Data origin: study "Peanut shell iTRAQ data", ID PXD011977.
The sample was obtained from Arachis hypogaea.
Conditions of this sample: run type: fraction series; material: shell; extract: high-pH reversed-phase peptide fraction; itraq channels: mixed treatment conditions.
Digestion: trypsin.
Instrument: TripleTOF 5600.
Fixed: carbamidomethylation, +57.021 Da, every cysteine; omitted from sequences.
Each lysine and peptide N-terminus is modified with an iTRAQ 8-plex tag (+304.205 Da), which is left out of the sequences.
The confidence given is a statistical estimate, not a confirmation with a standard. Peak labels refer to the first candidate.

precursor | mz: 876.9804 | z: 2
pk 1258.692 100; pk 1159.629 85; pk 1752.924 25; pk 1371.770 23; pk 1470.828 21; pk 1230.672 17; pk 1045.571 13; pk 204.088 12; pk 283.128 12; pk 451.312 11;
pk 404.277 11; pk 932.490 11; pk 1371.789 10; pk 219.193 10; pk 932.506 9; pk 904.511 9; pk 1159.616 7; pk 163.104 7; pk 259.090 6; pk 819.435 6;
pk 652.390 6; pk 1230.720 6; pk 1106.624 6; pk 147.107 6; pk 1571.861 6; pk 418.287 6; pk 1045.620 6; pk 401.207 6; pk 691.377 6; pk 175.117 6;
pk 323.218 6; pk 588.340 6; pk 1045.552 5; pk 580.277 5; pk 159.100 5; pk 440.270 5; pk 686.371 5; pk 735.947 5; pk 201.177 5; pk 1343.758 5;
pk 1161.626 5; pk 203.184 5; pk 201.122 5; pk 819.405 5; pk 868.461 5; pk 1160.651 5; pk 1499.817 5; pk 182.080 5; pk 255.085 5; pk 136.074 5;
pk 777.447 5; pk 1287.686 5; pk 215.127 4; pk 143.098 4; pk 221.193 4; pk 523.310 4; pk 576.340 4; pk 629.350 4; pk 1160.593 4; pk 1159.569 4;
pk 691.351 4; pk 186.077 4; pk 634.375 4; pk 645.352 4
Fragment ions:
* 182.080 = y1 +Y
* 283.128 = y2 +T
* 576.340 = b2 +RD
* 691.377 = b3 +D
* 819.435 = b4 +Q
* 932.506 = b5 +I
* 523.310 = b6²⁺ +L
* 1159.629 = b7 +N
* 1258.692 = b8 +V
* 1371.789 = b9 +L
* 735.947 = b10²⁺ +V
* 777.447 = b11-H2O²⁺
* 904.511 = a5
* 201.122 = int(VT)
* 136.074 = Imm-Y
Suggested sequence: RDDQILNVLVTY, probability 0.99
Mods: only the fixed ones
Calculated mass: 1751.9725 Da
Mass error: -14.9 ppm
Matched intensity: 43%
Backbone bonds with an ion: 10 of 11
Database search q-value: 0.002
Measured neutral mass: 1751.946 Da